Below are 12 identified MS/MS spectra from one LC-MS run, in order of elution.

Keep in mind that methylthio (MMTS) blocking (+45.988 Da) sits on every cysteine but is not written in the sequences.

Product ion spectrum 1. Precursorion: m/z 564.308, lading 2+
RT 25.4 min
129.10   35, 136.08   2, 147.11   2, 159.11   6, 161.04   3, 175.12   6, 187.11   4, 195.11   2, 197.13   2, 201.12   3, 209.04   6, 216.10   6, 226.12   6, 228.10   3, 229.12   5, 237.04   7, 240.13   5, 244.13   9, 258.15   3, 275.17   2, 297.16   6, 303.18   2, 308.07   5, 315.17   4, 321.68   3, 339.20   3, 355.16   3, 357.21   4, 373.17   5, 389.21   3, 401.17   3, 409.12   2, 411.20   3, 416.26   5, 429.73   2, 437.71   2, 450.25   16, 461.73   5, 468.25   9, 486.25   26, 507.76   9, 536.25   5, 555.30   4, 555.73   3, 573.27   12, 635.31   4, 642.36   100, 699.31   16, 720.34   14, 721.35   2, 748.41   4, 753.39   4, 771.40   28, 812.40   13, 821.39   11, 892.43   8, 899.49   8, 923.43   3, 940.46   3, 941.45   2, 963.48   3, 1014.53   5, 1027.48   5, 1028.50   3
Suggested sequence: LDKEPEIQR, probability 99%
Labelled peaks: {"175.12": "y1", "201.12": "a2", "229.12": "b2", "240.13": "internal-KE-H2O", "244.13": "internal-DK", "258.15": "internal-KE", "303.18": "y2", "321.68": "y5(2+)", "339.20": "b3-H2O", "355.16": "internal-DKE-H2O", "357.21": "b3", "373.17": "internal-DKE", "416.26": "y3", "450.25": "y7(2+)", "468.25": "b4-H2O", "486.25": "b4", "507.76": "y8(2+)", "555.30": "precursor-H2O(2+)", "642.36": "y5", "753.39": "y6-H2O", "771.40": "y6", "899.49": "y7", "1014.53": "y8"}
Likely also present: VSQLYM(+15.99)NQK (2+), giving y1 147.11, b2 187.11, y2 275.17, b3 315.17, y3 389.21, y4 536.25, y5 699.31, y6 812.40

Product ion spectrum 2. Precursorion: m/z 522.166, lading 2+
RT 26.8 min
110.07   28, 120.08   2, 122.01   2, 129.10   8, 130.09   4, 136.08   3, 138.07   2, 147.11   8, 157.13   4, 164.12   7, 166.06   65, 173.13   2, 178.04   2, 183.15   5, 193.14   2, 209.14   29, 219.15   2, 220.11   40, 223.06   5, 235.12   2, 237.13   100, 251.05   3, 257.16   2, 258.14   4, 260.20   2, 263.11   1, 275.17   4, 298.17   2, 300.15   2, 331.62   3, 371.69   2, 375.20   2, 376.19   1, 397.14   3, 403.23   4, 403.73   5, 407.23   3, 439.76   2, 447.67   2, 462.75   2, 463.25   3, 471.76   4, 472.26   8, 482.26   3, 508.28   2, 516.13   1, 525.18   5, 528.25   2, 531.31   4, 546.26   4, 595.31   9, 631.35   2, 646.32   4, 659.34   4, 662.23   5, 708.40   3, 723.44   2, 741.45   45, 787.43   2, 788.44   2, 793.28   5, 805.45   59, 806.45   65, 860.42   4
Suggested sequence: CTMHCNDK, probability 90%
Labelled peaks: {"110.07": "imm. H", "122.01": "a1", "129.10": "y1-H2O", "130.09": "y1-NH3", "147.11": "y1", "223.06": "a2", "251.05": "b2", "331.62": "y5(2+)", "376.19": "y3", "397.14": "y6(2+)", "447.67": "y7(2+)", "525.18": "y4", "793.28": "y6"}

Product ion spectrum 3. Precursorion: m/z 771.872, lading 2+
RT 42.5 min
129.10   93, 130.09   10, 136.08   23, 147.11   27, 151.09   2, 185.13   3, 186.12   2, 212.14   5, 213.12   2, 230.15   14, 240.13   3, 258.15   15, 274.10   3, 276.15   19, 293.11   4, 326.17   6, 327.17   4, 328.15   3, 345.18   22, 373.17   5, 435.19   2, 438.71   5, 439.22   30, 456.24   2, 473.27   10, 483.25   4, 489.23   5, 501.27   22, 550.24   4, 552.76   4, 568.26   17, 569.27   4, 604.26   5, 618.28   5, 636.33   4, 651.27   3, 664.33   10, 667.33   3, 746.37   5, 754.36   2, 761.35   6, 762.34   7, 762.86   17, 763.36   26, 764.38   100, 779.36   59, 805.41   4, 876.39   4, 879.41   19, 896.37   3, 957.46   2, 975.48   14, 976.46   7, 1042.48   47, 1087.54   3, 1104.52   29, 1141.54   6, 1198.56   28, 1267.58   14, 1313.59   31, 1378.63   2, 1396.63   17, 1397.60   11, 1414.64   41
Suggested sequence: KTDGVYDPVEYEK, probability 99%
Labelled peaks: {"129.10": "y1-H2O", "130.09": "y1-NH3", "136.08": "imm. Y", "147.11": "y1", "212.14": "b2-H2O", "213.12": "b2-NH3", "230.15": "b2", "258.15": "y2-H2O", "274.10": "internal-TDG", "276.15": "y2", "293.11": "internal-EY", "326.17": "internal-PVE", "327.17": "b3-H2O", "328.15": "b3-NH3", "345.18": "b3", "373.17": "internal-TDGV", "435.19": "internal-DGVY", "438.71": "b8(2+)", "439.22": "y3", "473.27": "a5", "483.25": "b5-H2O", "489.23": "internal-PVEY", "501.27": "b5", "550.24": "y4-H2O", "552.76": "b10(2+)", "568.26": "y4", "618.28": "internal-PVEYE", "636.33": "a6", "664.33": "b6", "667.33": "y5", "746.37": "y6-H2O", "761.35": "b7-H2O", "762.34": "b7-NH3", "762.86": "precursor-H2O(2+)", "763.36": "precursor-NH3(2+)", "764.38": "y6", "779.36": "b7", "879.41": "y7", "957.46": "b9-H2O", "975.48": "b9", "1042.48": "y8", "1104.52": "b10", "1141.54": "y9", "1198.56": "y10", "1267.58": "b11", "1313.59": "y11", "1378.63": "b12-H2O", "1396.63": "b12", "1397.60": "y12-NH3", "1414.64": "y12"}

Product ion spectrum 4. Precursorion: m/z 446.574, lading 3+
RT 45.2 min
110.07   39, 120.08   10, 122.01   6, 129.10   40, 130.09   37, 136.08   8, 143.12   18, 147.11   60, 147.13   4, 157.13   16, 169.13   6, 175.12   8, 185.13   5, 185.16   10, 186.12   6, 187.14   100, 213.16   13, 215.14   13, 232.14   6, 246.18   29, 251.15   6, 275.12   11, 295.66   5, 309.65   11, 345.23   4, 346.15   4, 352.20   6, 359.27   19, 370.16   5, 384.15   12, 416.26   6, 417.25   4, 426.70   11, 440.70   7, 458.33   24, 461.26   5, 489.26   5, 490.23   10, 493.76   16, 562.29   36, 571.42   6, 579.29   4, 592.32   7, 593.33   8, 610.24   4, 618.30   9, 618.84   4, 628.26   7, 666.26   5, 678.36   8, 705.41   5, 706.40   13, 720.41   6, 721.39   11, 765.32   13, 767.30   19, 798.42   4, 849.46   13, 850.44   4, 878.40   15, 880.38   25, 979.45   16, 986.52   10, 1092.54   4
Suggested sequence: TLHHECIVLVK, probability 99%
Labelled peaks: {"110.07": "imm. H", "129.10": "y1-H2O", "130.09": "y1-NH3", "147.11": "y1", "185.16": "internal-IV-CO", "187.14": "a2", "213.16": "internal-IV", "215.14": "b2", "246.18": "y2", "251.15": "internal-LH", "275.12": "internal-HH", "309.65": "b5(2+)", "352.20": "b3", "359.27": "y3", "384.15": "b6(2+)", "440.70": "b7(2+)", "458.33": "y4", "461.26": "a4", "489.26": "b4", "490.23": "b8(2+)", "493.76": "y8(2+)", "562.29": "y9(2+)", "571.42": "y5", "618.30": "b5", "618.84": "y10(2+)", "720.41": "y6", "767.30": "b6", "849.46": "y7", "880.38": "b7", "979.45": "b8", "986.52": "y8", "1092.54": "b9"}

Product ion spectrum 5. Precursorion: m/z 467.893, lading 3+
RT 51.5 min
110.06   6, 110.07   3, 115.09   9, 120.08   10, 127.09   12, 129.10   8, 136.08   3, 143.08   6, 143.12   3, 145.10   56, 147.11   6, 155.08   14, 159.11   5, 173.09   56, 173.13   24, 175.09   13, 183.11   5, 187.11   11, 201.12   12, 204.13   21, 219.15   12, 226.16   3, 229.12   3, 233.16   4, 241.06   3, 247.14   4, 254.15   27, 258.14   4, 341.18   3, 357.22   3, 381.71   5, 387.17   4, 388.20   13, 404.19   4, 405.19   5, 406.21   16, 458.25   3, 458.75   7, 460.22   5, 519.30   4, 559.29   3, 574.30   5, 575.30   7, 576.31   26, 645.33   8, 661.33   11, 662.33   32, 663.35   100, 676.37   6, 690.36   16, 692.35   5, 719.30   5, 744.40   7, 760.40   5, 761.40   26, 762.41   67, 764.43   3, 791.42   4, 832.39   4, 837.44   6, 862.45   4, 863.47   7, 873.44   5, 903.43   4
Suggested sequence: AAGAVEALCAGHTGK, probability 90%
Labelled peaks: {"110.07": "imm. H", "115.09": "a2", "129.10": "y1-H2O", "143.08": "b2", "147.11": "y1", "187.11": "y2-NH3", "204.13": "y2", "719.30": "y7", "832.39": "y8", "903.43": "y9"}

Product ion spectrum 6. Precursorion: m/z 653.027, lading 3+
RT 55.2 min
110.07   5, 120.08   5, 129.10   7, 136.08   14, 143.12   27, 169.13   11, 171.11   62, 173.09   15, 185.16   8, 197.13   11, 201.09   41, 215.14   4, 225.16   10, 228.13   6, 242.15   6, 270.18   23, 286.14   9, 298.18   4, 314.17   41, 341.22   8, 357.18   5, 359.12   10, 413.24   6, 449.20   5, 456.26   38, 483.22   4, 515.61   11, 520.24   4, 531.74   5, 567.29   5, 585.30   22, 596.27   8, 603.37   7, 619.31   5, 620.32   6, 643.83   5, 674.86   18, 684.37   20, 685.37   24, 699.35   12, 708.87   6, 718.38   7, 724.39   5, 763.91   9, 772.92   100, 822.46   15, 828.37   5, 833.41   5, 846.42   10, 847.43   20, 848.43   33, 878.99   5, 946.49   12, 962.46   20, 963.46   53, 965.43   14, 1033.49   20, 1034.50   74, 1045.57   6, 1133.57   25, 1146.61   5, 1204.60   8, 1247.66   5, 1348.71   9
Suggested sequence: AEIVPVTTTVLDDKGDRK, probability 99%
Labelled peaks: {"129.10": "y1-H2O", "173.09": "a2", "201.09": "b2", "298.18": "internal-PVT", "314.17": "b3", "413.24": "b4", "674.86": "y12(2+)", "718.38": "y6", "724.39": "y13(2+)", "763.91": "y14-H2O(2+)", "772.92": "y14(2+)", "822.46": "y15(2+)", "833.41": "y7", "878.99": "y16(2+)", "946.49": "y8", "1045.57": "y9", "1146.61": "y10", "1247.66": "y11", "1348.71": "y12"}
Likely also present: VAVADYVEPSPR (2+), giving b2 171.11, b3 270.18, b4 341.22, y4 456.26, y5 585.30, b6 619.31, y6 684.37, b8 847.43, y8 962.46, y9 1033.49

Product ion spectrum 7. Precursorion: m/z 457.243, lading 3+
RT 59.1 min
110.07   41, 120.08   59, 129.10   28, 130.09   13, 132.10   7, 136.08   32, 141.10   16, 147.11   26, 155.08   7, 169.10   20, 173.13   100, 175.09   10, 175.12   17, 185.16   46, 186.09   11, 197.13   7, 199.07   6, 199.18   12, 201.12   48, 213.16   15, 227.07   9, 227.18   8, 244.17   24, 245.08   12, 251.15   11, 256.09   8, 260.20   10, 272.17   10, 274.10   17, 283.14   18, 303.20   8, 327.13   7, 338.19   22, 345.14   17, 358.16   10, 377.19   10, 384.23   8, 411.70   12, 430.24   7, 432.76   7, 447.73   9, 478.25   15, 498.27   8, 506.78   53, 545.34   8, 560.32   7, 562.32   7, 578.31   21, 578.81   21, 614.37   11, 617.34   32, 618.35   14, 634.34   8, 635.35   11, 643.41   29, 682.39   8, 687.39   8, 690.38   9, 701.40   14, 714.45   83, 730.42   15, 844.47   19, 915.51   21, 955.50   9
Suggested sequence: EDLPANLGYHLK, probability 99%
Labelled peaks: {"110.07": "imm. H", "129.10": "y1-H2O", "130.09": "y1-NH3", "136.08": "imm. Y", "147.11": "y1", "227.07": "b2-H2O", "245.08": "b2", "260.20": "y2", "283.14": "internal-PAN", "338.19": "y9(3+)", "358.16": "b3", "498.27": "y9-NH3(2+)", "506.78": "y9(2+)", "560.32": "y4", "617.34": "y5", "730.42": "y6", "844.47": "y7", "915.51": "y8"}

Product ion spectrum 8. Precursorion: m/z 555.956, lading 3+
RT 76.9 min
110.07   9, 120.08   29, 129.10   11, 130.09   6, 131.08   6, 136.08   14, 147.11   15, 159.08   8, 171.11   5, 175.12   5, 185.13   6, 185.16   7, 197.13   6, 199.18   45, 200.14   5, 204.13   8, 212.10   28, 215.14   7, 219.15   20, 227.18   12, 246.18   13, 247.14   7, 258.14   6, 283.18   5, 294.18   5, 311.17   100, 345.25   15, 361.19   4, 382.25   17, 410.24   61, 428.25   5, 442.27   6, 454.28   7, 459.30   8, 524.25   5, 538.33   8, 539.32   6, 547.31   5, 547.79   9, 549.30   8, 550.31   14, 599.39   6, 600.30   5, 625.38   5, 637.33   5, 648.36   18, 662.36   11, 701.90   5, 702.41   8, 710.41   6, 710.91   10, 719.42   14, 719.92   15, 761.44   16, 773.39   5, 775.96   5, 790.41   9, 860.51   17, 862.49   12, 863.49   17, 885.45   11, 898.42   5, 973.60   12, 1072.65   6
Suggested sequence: SAVYPTSAVQMEAALK, probability 90%
Labelled peaks: {"129.10": "y1-H2O", "130.09": "y1-NH3", "131.08": "a2", "136.08": "imm. Y", "147.11": "y1", "159.08": "b2", "258.14": "b3", "662.36": "y6", "773.39": "y7-NH3", "790.41": "y7"}

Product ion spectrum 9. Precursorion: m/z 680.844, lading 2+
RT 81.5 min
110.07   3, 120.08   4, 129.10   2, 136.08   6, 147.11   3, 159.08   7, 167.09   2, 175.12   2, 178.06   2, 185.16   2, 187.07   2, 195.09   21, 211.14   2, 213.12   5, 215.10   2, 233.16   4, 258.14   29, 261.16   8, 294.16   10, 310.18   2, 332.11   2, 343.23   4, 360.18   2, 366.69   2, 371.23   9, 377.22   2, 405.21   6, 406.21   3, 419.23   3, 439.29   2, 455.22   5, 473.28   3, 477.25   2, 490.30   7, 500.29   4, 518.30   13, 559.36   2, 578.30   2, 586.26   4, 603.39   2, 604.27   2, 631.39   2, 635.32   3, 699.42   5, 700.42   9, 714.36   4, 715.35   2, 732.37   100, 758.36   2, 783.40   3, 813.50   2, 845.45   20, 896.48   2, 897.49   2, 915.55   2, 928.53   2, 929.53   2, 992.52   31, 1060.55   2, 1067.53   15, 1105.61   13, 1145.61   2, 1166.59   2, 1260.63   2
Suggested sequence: GHVPLLAVCDYK, probability 90%
Labelled peaks: {"110.07": "imm. H", "129.10": "y1-H2O", "136.08": "imm. Y", "147.11": "y1", "167.09": "a2", "195.09": "b2", "294.16": "b3", "310.18": "y2", "1067.53": "y9", "1166.59": "y10"}

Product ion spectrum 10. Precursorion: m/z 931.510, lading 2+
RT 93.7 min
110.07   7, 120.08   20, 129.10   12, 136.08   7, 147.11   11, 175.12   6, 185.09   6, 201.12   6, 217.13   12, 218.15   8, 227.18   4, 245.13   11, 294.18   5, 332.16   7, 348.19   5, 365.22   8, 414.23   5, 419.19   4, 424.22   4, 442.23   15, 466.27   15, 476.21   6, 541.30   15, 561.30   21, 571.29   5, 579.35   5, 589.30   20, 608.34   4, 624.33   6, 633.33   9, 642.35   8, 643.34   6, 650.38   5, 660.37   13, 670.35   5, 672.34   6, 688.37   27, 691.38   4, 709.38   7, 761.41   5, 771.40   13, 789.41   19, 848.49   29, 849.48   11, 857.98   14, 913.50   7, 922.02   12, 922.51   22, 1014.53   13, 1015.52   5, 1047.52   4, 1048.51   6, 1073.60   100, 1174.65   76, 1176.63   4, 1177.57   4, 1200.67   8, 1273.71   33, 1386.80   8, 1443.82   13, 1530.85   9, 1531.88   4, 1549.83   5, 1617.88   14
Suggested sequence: FPSSGLVTPQPTALTFAK, probability 99%
Labelled peaks: {"120.08": "imm. F", "129.10": "y1-H2O", "147.11": "y1", "185.09": "internal-PS", "201.12": "y2-NH3", "217.13": "a2", "218.15": "y2", "245.13": "b2", "332.16": "b3", "348.19": "y3-NH3", "365.22": "y3", "419.19": "b4", "424.22": "internal-TPQP", "442.23": "internal-PSSGL", "466.27": "y4", "476.21": "b5", "541.30": "internal-PSSGLV", "561.30": "a6", "571.29": "b6-H2O", "579.35": "y5", "589.30": "b6", "608.34": "internal-PQPTAL", "650.38": "y6", "660.37": "a7", "670.35": "b7-H2O", "688.37": "b7", "761.41": "a8", "771.40": "b8-H2O", "789.41": "b8", "848.49": "y8", "857.98": "y17(2+)", "922.51": "precursor-H2O(2+)", "1014.53": "b10", "1073.60": "y10", "1174.65": "y11", "1273.71": "y12", "1386.80": "y13", "1443.82": "y14", "1530.85": "y15", "1617.88": "y16"}

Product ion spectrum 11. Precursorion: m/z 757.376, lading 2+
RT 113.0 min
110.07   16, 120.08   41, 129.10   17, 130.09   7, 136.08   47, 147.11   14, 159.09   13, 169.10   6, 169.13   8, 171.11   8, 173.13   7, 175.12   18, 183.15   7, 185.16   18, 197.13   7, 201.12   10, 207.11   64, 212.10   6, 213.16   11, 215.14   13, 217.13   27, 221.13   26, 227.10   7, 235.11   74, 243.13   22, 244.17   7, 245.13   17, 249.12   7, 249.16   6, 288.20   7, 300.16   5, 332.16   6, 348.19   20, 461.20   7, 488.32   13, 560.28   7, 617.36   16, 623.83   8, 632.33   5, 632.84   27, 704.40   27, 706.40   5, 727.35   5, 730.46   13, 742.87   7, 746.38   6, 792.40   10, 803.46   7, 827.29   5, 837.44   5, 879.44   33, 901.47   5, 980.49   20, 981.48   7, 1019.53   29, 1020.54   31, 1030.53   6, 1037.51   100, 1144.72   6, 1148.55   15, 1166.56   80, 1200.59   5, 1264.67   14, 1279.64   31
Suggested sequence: AYLEGTCLESLLR, probability 99%
Labelled peaks: {"136.08": "imm. Y", "173.13": "internal-SL-CO", "175.12": "y1", "201.12": "internal-SL", "207.11": "a2", "215.14": "internal-LE-CO", "235.11": "b2", "243.13": "internal-LE", "288.20": "y2", "300.16": "internal-LEG", "348.19": "b3", "488.32": "y4", "617.36": "y5", "879.44": "y7", "980.49": "y8", "1037.51": "y9", "1148.55": "y10-H2O", "1166.56": "y10", "1279.64": "y11"}

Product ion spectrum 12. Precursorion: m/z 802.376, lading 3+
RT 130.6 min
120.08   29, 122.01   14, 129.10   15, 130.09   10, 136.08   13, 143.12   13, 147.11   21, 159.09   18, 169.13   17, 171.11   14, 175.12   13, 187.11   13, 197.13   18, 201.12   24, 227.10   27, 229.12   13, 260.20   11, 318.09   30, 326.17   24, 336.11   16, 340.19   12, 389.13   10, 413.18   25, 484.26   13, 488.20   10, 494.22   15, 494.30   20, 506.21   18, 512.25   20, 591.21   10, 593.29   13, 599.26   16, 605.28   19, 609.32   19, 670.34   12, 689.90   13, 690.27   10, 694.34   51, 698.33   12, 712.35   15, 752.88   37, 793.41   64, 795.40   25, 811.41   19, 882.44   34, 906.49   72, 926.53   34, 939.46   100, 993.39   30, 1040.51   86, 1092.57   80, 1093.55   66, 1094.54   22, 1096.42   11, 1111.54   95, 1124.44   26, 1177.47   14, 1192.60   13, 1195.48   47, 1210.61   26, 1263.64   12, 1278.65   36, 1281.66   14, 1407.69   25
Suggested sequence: VSCLGVTDDGMAVATGSWDSFLK, probability 90%
Labelled peaks: {"120.08": "imm. F", "129.10": "y1-H2O", "130.09": "y1-NH3", "143.12": "internal-LG-CO", "147.11": "y1", "159.09": "imm. W", "171.11": "internal-LG", "187.11": "b2", "201.12": "internal-VT", "260.20": "y2", "318.09": "b3-H2O", "336.11": "b3", "389.13": "internal-TDDG", "488.20": "b5-H2O", "494.30": "y4", "506.21": "b5", "605.28": "b6", "609.32": "y5", "698.33": "y13-NH3(2+)", "795.40": "y6", "882.44": "y7", "939.46": "y8", "993.39": "b10", "1040.51": "y9", "1111.54": "y10", "1124.44": "b11", "1177.47": "b12-H2O", "1192.60": "y11-H2O", "1195.48": "b12", "1210.61": "y11", "1263.64": "y12-H2O", "1281.66": "y12"}
Likely also present: VPEWWLVTVGCIR (2+), giving y1 175.12, b2 197.13, b3 326.17, y4 494.22, b4 512.25, y5 593.29, y6 694.34, y7 793.41, b6 811.41, y8 906.49, y9 1092.57, y10 1278.65, y11 1407.69

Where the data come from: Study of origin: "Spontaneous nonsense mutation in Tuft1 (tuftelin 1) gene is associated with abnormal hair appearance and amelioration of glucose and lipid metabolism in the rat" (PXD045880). Species: Rattus norvegicus. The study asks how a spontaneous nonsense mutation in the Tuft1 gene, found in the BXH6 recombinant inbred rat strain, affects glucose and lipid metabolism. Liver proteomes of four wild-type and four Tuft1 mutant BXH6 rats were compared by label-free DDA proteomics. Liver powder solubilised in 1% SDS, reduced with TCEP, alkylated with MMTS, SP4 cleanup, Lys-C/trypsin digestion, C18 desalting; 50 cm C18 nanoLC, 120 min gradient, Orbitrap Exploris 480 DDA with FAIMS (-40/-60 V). The sample: strain: BXH6 recombinant inbred; material: liver; genotype: Tuft1 nonsense mutant. Enzyme: trypsin. The measurements used Orbitrap Exploris 480 as the mass spectrometer and HCD for fragmentation.